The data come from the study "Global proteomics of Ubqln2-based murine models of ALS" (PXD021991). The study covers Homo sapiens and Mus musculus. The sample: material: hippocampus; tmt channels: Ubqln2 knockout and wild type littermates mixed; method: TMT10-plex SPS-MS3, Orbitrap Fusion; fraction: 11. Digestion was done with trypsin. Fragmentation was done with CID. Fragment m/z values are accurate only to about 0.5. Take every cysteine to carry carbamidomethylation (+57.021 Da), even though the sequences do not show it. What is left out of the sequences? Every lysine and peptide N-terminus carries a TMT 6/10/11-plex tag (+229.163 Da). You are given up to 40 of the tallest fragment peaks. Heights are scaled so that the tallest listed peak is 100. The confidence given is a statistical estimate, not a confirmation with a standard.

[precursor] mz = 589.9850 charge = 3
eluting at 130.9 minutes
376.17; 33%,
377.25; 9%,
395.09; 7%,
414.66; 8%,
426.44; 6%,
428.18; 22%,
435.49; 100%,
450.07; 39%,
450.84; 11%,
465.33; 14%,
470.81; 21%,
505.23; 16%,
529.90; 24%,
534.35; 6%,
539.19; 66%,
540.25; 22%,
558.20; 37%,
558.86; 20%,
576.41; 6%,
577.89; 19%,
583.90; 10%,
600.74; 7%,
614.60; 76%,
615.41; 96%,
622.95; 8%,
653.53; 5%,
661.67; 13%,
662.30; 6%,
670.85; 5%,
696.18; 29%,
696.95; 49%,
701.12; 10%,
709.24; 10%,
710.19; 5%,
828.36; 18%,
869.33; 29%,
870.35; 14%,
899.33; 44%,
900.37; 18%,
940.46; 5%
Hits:
#1 FQPPEAPASWPGVR	99%
Modifications: only the fixed ones; Error: +1.4 ppm; Backbone bonds with an ion: 7 of 13; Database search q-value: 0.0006; Observed mass: 1766.933 Da; Order not fixed by the main ion series: P3-E5, P7-A8, P11-R14
Assignments: b5^2 at 414.66, y4 at 428.18, y8^2 at 435.49, y9^2 at 470.81, b2 at 505.23, b8^2 at 534.35, b9^2 at 577.89, b10^2 at 670.85, y13^2 at 696.18, b5 at 828.36, y8 at 869.33, y8+i at 870.35, b6 at 899.33, b6+i at 900.37, y9 at 940.46